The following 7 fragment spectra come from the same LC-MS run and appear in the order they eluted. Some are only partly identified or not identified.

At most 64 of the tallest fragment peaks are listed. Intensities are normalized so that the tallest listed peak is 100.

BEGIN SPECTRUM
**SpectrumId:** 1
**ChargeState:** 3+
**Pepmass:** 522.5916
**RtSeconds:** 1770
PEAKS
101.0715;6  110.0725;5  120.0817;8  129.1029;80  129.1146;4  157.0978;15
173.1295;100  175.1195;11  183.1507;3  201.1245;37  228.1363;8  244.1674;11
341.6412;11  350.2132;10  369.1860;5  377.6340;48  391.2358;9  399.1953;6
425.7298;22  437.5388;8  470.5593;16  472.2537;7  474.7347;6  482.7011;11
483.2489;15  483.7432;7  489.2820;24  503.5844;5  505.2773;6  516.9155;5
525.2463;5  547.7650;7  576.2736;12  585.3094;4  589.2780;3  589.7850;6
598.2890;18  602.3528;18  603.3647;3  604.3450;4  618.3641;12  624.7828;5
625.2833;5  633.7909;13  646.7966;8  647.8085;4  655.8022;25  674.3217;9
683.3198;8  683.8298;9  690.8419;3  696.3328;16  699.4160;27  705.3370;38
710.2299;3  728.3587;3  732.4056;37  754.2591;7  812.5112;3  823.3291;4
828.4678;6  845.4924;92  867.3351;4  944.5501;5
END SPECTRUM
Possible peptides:
  GVVDTEDLPLNISR with a calcium ion in place of two protons (+37.947 Da) (unlocalised) [0.90]
Identified fragments:
  129.1029 a2
  129.1146 imm R
  157.0978 b2
  175.1195 y1
  350.2132 y6++
  437.5388 y11+++
  470.5593 y12+++
  472.2537 y4-NH3
  474.7347 y8-NH3++
  483.2489 y8++
  489.2820 y4
  503.5844 y13+++
  516.9155 prec-NH3+++
  547.7650 y9++
  589.2780 y10-H2O++
  589.7850 y10-NH3++
  598.2890 y10++
  646.7966 y11-H2O++
  655.8022 y11++
  696.3328 y12-H2O++
  699.4160 y6
  705.3370 y12++
  754.2591 b7
  812.5112 y7
  867.3351 b8

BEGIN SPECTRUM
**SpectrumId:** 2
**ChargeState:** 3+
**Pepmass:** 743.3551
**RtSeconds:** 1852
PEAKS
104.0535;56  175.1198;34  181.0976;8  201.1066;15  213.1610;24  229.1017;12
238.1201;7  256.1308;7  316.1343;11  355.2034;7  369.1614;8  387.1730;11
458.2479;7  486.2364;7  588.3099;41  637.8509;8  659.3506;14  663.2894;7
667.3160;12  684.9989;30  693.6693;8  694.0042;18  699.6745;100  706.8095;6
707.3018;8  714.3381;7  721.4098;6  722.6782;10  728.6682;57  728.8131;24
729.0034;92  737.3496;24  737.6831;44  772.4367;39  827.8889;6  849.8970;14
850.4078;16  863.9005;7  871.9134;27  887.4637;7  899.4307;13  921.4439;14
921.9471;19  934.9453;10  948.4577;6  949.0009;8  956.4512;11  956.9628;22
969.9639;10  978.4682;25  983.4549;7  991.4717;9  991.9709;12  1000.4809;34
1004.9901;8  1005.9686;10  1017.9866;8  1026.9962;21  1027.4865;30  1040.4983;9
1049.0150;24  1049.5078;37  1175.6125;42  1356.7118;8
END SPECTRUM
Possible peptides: unassigned

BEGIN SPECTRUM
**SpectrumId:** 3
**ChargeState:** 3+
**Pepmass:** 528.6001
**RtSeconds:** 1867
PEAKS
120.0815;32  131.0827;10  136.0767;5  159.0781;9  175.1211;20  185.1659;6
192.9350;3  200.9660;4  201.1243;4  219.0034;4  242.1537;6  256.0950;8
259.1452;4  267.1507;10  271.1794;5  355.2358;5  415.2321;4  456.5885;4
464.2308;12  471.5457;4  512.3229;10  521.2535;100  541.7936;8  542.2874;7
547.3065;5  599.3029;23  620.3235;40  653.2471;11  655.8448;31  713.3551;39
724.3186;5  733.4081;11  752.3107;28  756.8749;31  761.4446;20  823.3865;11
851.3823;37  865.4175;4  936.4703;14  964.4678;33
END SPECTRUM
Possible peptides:
  ASDIDEVVLVGGMTR + a sodium ion in place of a proton (+21.982 Da) (site open) [0.90]
Identified fragments:
  131.0827 a2
  159.0781 b2
  175.1211 y1
  256.0950 b3-H2O
  259.1452 y2-NH3
  464.2308 y4
  521.2535 y5
  541.7936 y10++
  599.3029 y11++
  620.3235 y6
  653.2471 b6
  655.8448 y12++
  713.3551 y13++
  724.3186 a7
  733.4081 y7
  752.3107 b7
  756.8749 y14++
  823.3865 a8
  851.3823 b8
  936.4703 a9
  964.4678 b9

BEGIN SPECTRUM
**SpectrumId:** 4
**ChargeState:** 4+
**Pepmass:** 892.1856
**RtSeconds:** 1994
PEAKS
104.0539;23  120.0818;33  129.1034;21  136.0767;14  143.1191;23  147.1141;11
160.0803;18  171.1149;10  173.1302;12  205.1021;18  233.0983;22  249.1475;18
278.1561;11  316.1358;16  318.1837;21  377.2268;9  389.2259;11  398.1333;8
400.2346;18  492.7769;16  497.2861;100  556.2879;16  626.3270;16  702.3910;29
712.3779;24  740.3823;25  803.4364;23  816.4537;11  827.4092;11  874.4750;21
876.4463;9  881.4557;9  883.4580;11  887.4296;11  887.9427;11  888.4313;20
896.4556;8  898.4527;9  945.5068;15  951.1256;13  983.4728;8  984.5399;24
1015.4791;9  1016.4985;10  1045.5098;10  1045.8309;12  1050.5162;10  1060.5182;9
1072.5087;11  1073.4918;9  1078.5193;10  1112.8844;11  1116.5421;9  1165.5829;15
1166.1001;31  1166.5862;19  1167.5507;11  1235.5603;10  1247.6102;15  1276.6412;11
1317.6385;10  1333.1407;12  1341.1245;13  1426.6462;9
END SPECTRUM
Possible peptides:
  EGN(+0.98)DLYHEFKEADILGKASLVYGQM(+15.99)NEPPGAR [0.20]
  EGNDLYHEFKEADILGKASLVYGQM(+15.99)NEPPGAR with an M+1 precursor [0.05]
A deamidated peptide is hard to tell from a heavier isotope of the unmodified one.
Identified fragments, assuming the first:
  104.0539 imm M
  120.0818 imm F
  136.0767 imm Y
  249.1475 y5++
  400.2346 y4
  497.2861 y5
  626.3270 y6
  740.3823 y7
  887.4296 y17-NH3++
  887.9427 prec-NH3++++
  888.4313 b15++
  1015.4791 y9
  1016.4985 b18++
  1050.5162 y28+++
  1072.5087 y10
  1116.5421 b20++
  1166.1001 b21++
  1166.5862 y22++
  1235.5603 y11
  1247.6102 b22++

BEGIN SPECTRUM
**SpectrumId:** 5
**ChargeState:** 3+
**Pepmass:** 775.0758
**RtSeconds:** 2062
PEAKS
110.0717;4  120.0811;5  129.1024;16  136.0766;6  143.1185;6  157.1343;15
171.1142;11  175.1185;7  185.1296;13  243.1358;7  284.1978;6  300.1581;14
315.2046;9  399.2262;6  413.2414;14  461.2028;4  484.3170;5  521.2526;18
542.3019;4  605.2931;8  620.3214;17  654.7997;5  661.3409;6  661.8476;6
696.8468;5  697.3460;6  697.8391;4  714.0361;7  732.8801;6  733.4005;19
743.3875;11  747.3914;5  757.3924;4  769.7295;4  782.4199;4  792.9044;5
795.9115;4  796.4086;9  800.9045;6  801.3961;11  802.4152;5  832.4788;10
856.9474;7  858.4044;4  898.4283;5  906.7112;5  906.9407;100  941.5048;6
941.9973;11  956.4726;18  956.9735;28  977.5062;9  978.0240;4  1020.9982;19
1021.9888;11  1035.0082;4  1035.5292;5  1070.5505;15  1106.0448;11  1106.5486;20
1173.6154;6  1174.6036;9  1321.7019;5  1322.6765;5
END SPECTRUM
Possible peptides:
  ALADAGLKASDIDEVVLVGGMTR with a sodium ion in place of a proton (+21.982 Da); the site is not settled [0.40]
Identified fragments:
  157.1343 a2
  175.1185 y1
  185.1296 b2
  521.2526 y5
  620.3214 y6
  696.8468 b14++
  697.3460 b14++ M+1
  733.4005 y7
  795.9115 b16++
  832.4788 y8
  941.5048 y18++

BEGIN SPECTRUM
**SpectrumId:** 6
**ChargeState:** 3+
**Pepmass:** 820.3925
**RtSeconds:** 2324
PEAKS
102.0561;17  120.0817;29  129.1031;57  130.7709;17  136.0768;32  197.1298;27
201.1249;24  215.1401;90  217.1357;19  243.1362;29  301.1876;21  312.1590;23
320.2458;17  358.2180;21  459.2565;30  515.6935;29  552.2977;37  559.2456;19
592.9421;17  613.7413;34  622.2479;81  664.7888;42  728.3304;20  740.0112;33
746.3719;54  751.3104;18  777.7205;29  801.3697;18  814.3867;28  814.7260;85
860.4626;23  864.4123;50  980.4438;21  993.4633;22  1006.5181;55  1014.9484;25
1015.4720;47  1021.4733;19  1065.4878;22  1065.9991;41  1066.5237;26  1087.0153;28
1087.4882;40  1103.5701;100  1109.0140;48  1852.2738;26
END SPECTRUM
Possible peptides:
  ELSTAMETEVNLPFITADASGPK + a calcium ion in place of two protons (+37.947 Da) (site open) [0.40]
Identified fragments:
  102.0561 a1
  120.0817 imm F
  129.1031 y1-H2O
  215.1401 a2
  243.1362 b2
  301.1876 y3
  312.1590 b3-H2O
  459.2565 y5
  552.2977 y11++
  746.3719 y8
  814.3867 prec-H2O+++
  1006.5181 y10
  1014.9484 y19++
  1065.4878 y20++
  1103.5701 y11
  1109.0140 y21++

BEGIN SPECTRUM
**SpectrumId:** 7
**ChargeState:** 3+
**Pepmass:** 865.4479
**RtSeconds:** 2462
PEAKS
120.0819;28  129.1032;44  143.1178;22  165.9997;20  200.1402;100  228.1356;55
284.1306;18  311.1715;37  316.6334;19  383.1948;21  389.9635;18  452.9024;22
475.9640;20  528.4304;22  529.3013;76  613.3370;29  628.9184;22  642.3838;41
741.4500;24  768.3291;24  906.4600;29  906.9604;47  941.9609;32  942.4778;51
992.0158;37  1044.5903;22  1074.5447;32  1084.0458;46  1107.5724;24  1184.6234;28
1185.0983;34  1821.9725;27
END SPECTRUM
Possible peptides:
  NITVNAVAPGFVETDMTAVLPDAVK + a sodium ion in place of a proton (+21.982 Da) (site open) [0.40]
Identified fragments:
  120.0819 imm F
  129.1032 y1-H2O
  200.1402 a2
  228.1356 b2
  311.1715 b3-H2O
  383.1948 PDAV internal
  529.3013 y5
  613.3370 b6
  642.3838 y6
  741.4500 y7
  906.4600 y17++
  906.9604 y17++ M+1
  941.9609 y18++
  1044.5903 y10
  1084.0458 y21++

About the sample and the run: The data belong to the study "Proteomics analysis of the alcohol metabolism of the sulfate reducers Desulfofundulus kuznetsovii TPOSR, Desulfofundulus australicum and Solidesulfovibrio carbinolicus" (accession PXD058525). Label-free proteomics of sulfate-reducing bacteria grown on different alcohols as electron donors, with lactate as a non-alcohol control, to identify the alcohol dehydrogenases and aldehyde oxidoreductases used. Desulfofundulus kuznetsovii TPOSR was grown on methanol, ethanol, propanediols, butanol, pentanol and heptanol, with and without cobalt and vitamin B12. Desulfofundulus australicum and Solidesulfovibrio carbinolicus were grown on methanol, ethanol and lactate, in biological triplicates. Digestion of the proteins employed trypsin. Spectra were recorded on Orbitrap Exploris 480 using HCD fragmentation.